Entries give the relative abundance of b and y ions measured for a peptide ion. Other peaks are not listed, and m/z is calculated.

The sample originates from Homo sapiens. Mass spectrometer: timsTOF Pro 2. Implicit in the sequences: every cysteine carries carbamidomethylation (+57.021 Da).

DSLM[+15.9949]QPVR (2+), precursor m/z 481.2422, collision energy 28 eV
759.418:0.34 y6
688.297:0.26 b6
646.334:1.00 y5
591.244:0.18 b5
499.299:0.72 y4
463.186:0.20 b4
371.240:0.58 y3
316.150:0.26 b3

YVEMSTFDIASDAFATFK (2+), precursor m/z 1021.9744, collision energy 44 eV
1157.518:0.16 b10
957.468:0.50 y9
886.430:0.56 y8
684.372:0.18 y6
610.254:0.50 b5
466.266:0.43 y4
392.182:1.00 b3
263.139:0.68 b2

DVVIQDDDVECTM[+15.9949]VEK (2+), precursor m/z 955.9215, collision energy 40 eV
999.463:0.17 b9
912.380:0.65 y7
785.368:0.87 b7
783.338:0.90 y6
555.314:0.40 b5
522.259:0.85 y4
427.255:0.73 b4
375.224:0.37 y3
314.171:0.75 b3
276.155:1.00 y2
215.103:0.87 b2

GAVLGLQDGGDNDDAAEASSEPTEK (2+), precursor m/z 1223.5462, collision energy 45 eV
1469.650:0.15 b16
1327.576:0.18 b14
1234.543:0.14 y12
1119.516:0.15 y11
1048.479:0.15 y10
977.442:0.50 y9
868.452:0.30 b10
848.400:0.14 y8
811.431:0.39 b9
777.362:0.32 y7
754.409:0.16 b8
690.330:0.14 y6
639.382:0.64 b7
603.298:0.99 y5
511.324:0.15 b6
474.256:1.00 y4
398.240:0.28 b5
341.218:0.45 b4

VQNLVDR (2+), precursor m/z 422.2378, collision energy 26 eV
744.400:0.18 y6
616.341:1.00 y5
502.298:0.23 y4
455.261:0.12 b4
389.214:0.24 y3
342.177:0.05 b3
290.146:0.09 y2
228.134:0.17 b2

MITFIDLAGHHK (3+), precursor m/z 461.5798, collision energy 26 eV
1037.553:0.56 y9
890.484:0.46 y8
777.400:0.84 y7
662.373:1.00 y6
549.289:0.19 y5
519.280:0.84 y9++
478.252:0.63 y4
445.746:0.62 y8++
421.231:0.67 y3
331.690:0.43 y6++
284.172:0.19 y2